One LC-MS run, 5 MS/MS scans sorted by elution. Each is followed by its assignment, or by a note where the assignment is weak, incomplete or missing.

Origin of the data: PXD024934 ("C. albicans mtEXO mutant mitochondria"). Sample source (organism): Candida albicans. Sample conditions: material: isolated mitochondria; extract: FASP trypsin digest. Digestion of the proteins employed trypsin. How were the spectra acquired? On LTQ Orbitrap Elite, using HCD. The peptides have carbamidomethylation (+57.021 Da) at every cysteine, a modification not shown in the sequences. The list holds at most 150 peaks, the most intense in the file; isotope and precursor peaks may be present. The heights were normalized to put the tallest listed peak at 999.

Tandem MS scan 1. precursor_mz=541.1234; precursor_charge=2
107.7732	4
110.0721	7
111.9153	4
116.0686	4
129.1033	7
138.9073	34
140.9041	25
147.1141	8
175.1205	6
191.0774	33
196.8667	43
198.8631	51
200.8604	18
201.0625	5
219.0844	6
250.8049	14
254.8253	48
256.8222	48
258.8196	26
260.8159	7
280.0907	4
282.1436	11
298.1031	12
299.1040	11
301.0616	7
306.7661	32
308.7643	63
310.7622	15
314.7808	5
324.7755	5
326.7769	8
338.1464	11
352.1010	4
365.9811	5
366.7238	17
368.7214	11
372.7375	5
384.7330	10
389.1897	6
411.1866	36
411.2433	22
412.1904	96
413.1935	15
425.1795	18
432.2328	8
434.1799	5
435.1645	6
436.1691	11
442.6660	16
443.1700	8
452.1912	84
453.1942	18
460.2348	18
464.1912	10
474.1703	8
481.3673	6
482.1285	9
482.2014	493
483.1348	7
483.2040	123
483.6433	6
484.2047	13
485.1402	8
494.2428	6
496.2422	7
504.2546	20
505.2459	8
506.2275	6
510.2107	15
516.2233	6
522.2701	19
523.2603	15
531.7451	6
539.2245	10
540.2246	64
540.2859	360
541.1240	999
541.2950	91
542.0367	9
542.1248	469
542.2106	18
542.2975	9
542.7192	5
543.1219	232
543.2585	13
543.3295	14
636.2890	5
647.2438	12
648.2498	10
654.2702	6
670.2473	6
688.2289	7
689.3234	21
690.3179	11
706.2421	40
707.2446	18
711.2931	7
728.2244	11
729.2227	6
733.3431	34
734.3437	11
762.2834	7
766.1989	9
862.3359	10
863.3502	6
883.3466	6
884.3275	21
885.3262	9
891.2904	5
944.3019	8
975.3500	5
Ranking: no confident match
Observed mass: 1080.232 Da

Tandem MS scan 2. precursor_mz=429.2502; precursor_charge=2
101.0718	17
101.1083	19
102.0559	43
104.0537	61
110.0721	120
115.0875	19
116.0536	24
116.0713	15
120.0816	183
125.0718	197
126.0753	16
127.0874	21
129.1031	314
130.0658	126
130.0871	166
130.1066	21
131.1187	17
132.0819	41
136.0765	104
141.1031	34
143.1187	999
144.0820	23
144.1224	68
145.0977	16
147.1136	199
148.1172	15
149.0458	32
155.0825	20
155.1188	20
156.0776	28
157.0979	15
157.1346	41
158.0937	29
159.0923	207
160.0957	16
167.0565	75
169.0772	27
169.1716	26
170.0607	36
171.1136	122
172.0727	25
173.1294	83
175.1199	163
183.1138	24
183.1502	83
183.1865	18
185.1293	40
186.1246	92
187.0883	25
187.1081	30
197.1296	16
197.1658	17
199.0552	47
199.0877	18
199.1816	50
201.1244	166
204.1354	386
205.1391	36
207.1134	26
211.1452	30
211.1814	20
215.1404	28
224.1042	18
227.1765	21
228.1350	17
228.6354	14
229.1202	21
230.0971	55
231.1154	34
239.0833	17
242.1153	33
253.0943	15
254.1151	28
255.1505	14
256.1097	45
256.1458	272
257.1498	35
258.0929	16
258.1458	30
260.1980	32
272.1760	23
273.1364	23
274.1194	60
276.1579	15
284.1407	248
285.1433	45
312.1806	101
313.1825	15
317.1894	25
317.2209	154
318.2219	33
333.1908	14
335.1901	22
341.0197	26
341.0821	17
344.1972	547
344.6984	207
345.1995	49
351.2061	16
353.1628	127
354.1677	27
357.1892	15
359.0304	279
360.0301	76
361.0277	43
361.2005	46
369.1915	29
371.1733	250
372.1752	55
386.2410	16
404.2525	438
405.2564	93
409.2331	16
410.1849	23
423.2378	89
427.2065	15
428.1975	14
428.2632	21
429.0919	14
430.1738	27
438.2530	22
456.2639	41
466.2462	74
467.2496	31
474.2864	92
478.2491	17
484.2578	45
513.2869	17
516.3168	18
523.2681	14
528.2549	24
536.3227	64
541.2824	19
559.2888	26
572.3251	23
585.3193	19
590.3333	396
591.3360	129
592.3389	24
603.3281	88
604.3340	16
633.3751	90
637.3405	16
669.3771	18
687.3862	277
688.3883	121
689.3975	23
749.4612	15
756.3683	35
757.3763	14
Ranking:
1. GLPWSIGK (95%)
Modifications: none
Calculated mass: 856.4807 Da
Explained intensity: 64%
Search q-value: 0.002
Observed mass: 856.486 Da
Order not shown by the fragments: G1-L2
Fragment assignments:
147.1136: y1
204.1354: y2
317.2209: y3
404.2525: y4
590.3333: y5
687.3862: y6
344.1972: y6++
171.1136: b2
541.2824: b5
129.1031: y1-H2O
130.0871: y1-NH3
186.1246: y2-H2O
187.1081: y2-NH3
386.2410: y4-H2O
572.3251: y5-H2O
669.3771: y6-H2O
335.1901: y6-H2O++
523.2681: b5-H2O
143.1187: a2
513.2869: a5
173.1294: internal SI-CO
183.1138: internal SI-H2O
183.1502: internal LP-CO
201.1244: internal SI
211.1452: internal LP
256.1097: internal WS-H2O
256.1458: internal PW-CO
258.1458: internal SIG
274.1194: internal WS
284.1407: internal PW
353.1628: internal PWS-H2O
371.1733: internal PWS
484.2578: internal LPWS
101.1083: imm. K
159.0923: imm. W
130.1066: y1-H2O 13C
144.1224: a2 13C
148.1172: y1 13C
160.0957: imm. W 13C
205.1391: y2 13C
257.1498: internal PW-CO 13C
285.1433: internal PW 13C
318.2219: y3 13C
344.6984: y6++ 13C
345.1995: y6++ 13C2
354.1677: internal PWS-H2O 13C
372.1752: internal PWS 13C
405.2564: y4 13C
591.3360: y5 13C
592.3389: y5 13C2
688.3883: y6 13C
689.3975: y6 13C2

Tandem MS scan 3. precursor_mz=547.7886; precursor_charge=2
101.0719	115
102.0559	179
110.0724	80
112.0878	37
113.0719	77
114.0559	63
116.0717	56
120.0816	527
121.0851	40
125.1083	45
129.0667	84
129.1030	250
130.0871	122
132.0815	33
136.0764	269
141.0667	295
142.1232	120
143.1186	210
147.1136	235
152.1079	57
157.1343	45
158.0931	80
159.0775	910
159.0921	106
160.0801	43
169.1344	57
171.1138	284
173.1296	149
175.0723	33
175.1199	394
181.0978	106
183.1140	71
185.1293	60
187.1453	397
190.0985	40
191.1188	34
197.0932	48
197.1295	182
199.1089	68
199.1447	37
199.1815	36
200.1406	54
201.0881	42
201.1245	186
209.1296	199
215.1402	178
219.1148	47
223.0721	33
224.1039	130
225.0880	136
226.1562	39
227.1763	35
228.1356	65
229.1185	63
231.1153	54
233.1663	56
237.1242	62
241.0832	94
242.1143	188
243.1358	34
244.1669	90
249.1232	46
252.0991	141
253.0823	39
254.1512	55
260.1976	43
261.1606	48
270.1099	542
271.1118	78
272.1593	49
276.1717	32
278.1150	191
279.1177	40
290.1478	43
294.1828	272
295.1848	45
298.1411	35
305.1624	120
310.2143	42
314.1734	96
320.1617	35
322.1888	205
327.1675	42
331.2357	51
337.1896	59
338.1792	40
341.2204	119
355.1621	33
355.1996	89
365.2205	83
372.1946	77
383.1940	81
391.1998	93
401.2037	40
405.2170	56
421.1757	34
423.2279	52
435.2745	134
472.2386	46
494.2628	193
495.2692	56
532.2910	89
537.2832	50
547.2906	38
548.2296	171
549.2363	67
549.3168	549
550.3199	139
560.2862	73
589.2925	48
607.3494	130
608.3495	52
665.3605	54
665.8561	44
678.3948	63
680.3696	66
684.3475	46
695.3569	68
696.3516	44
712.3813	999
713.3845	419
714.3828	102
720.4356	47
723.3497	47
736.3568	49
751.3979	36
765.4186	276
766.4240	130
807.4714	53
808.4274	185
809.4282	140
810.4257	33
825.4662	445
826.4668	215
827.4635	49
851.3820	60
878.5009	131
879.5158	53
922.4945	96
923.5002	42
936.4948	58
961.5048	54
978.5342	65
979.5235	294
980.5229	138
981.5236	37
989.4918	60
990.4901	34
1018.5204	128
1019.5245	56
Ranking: unassigned
Observed mass: 1093.563 Da

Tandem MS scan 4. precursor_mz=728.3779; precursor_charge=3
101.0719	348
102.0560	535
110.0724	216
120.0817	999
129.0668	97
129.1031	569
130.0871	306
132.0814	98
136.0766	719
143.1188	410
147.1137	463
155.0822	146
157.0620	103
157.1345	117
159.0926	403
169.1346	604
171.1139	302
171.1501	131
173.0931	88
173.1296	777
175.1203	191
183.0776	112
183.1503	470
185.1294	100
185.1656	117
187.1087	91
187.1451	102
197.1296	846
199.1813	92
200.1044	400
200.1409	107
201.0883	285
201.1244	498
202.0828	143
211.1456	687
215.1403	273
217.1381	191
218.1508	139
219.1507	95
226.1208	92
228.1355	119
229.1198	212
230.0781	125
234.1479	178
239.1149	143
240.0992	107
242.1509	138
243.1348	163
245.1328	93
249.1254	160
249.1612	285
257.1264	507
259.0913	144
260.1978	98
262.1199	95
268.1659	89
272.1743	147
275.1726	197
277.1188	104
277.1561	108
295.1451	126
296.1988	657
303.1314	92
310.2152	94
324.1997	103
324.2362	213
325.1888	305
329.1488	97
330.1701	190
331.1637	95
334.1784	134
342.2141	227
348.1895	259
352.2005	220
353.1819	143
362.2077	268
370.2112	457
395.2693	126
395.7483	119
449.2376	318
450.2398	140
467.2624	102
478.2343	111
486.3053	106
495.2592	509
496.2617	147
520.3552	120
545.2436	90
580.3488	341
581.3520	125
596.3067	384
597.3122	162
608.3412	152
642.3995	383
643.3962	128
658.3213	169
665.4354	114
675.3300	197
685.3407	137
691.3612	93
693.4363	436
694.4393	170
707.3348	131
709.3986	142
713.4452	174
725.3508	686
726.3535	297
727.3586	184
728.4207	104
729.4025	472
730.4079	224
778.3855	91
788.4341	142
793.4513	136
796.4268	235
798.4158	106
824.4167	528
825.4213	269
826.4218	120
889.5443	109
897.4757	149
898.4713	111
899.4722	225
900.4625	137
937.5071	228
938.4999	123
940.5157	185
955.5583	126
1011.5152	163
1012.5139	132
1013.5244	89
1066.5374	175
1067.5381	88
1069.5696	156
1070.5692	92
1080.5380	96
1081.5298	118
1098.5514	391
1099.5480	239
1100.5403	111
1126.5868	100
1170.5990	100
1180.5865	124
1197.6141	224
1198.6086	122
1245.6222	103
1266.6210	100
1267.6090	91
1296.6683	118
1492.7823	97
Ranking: no peptide assigned
Observed mass: 2182.112 Da
Some peaks fit a peptide that may have been co-isolated: QAGIPIIPVVVSNTSTIFNSK, 3+, precursor 729.08. Ions: y1 147.1137, b2 200.1044, b3 257.1264, y3 348.1895, b4 370.2112, b5 467.2624, y4 495.2592, b6 580.3488, y5 608.3412, b9 889.5443, y9 1011.5152, y11 1197.6141

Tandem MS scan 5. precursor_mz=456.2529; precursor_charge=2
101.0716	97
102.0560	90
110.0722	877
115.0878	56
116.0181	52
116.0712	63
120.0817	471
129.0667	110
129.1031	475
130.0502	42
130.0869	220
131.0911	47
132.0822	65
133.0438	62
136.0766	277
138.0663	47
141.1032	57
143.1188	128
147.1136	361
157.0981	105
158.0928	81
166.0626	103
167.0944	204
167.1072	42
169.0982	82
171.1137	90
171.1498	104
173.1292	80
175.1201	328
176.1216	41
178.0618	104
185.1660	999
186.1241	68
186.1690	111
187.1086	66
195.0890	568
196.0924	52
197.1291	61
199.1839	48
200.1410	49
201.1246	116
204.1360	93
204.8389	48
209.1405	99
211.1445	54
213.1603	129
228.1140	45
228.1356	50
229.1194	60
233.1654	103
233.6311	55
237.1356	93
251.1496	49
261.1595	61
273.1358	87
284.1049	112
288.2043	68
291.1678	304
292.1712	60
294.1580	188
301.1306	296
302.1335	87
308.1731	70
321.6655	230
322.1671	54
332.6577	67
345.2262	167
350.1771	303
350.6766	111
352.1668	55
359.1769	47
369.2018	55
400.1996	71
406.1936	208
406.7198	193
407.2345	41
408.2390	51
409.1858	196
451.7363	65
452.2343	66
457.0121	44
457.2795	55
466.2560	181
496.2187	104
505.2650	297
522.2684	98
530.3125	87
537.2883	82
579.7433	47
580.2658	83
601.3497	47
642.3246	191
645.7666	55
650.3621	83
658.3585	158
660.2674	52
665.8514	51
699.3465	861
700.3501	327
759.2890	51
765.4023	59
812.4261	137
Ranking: no reliable match
Observed mass: 910.491 Da